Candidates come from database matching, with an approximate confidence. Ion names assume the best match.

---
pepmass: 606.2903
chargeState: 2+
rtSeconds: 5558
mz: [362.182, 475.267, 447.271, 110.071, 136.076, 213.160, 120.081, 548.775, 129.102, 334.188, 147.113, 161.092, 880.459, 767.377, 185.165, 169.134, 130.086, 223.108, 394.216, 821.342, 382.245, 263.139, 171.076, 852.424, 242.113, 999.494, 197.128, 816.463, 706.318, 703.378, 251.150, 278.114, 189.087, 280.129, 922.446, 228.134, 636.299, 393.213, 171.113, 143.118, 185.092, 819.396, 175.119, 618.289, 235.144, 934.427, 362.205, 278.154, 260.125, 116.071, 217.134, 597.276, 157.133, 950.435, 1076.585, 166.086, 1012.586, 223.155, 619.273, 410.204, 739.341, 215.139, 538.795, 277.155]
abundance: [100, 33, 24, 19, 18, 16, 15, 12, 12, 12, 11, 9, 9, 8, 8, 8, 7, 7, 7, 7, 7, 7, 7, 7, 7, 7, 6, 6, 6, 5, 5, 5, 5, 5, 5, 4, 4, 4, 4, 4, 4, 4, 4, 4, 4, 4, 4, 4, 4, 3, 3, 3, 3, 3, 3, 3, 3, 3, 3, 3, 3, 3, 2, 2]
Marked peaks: 147.113 = y1, 278.154 = y2, 739.341 = y6, 852.424 = y7, 999.494 = y8, 548.775 = y9^2, 821.342 = b7, 934.427 = b8, 129.102 = y1-H2O, 130.086 = y1-NH3, 185.092 = a2, 120.081 = imm F
Suggested sequence: DPFLNPDLMK + a sodium ion in place of a proton (+21.982 Da) (site open)
Posterior probability: 0.75
Neutral mass: 1210.566 Da

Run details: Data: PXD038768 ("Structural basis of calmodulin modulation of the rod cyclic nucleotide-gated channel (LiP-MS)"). In terms of species, the sample is from Bos taurus. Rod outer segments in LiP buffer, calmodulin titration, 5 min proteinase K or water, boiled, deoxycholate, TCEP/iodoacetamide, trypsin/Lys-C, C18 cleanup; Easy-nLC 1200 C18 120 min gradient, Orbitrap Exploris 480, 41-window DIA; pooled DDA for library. Recorded for this sample: material: rod outer segment membranes. Protein digestion was performed with trypsin. Acquisition: HCD on Orbitrap Exploris 480.